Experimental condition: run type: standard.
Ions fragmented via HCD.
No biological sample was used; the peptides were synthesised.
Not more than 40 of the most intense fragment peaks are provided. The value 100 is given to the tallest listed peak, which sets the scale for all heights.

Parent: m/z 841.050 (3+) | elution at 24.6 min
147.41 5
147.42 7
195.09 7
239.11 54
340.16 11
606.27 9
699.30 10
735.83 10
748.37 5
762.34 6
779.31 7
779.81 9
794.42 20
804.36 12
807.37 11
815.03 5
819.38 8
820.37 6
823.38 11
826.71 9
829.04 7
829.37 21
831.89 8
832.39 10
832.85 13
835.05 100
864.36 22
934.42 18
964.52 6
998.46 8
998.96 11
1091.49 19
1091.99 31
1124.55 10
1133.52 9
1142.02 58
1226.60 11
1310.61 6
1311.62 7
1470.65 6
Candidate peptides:
* THTGEKPYHC[+57.0215]GEC[+57.0215]GLGFTQVSR (prob. 0.90)
Mods: carbamidomethylation on C10 and carbamidomethylation on C13
Matched intensity: 76%
Neutral mass: 2520.128 Da
Peak labels: 794.42: y7 | 964.52: y9 +GL | 1124.55: y10 +C[+57.0215] | 1310.61: y12 +GE | 1470.65: y13 +C[+57.0215] | 735.83: y13²⁺ | 804.36: y14²⁺ +H | 934.42: y16²⁺ +PY | 998.46: y17²⁺ +K | 1091.49: y19²⁺ +GE | 1142.02: y20²⁺ +T | 807.37: y21³⁺ +H | 239.11: b2 +TH | 340.16: b3 +T | 606.27: b10²⁺ | 699.30: b12²⁺ +GE | 779.31: b13²⁺ +C[+57.0215] | 864.36: b15²⁺ +GL | 835.05: prec-H2O³⁺ | 779.81: b13²⁺ iso1 | 998.96: y17²⁺ iso1 | 1091.99: y19²⁺ iso1 | 1311.62: y12 iso1